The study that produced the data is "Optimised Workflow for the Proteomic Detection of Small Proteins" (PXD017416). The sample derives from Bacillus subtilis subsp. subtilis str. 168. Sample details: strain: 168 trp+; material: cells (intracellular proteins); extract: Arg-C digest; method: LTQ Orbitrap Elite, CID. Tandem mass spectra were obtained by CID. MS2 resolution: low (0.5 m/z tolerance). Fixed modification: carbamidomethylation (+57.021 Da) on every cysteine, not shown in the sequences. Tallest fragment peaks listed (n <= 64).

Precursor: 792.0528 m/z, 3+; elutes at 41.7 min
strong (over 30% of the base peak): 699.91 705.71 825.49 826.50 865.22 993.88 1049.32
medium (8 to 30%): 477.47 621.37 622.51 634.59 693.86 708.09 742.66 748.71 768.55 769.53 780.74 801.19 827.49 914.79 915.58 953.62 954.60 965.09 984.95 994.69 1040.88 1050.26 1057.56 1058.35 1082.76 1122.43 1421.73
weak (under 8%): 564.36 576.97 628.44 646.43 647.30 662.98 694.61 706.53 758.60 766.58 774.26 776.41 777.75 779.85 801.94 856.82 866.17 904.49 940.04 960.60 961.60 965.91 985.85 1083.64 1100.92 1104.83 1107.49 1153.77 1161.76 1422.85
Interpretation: MEQGTVKWFNAEKGFGFIER
ID confidence: almost certain
PTMs: none
Calculated monoisotopic mass: 2373.1576 Da
Share of listed intensity explained: 60%
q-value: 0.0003
Fragment assignments:
477.47  y8(2+)
564.36  y4
621.37  y5
622.51  y5 13C
628.44  b6-H2O
634.59  y11(2+)
646.43  b6
705.71  y18(3+)
708.09  y12(2+)
748.71  y19(3+)
766.58  b13-H2O(2+)
768.55  y6
769.53  y6 13C
774.26  b7
801.19  y13(2+)
825.49  y7
826.50  y7 13C
865.22  y14(2+)
914.79  y15(2+)
953.62  y8
954.60  y8 13C
960.60  b8
961.60  b8 13C
965.09  y16(2+)
993.88  y17(2+)
1057.56  y18(2+)
1082.76  y9
1083.64  y9 13C
1100.92  b19(2+)
1107.49  b9
1122.43  y19(2+)
1153.77  y10
1421.73  b12
1422.85  b12 13C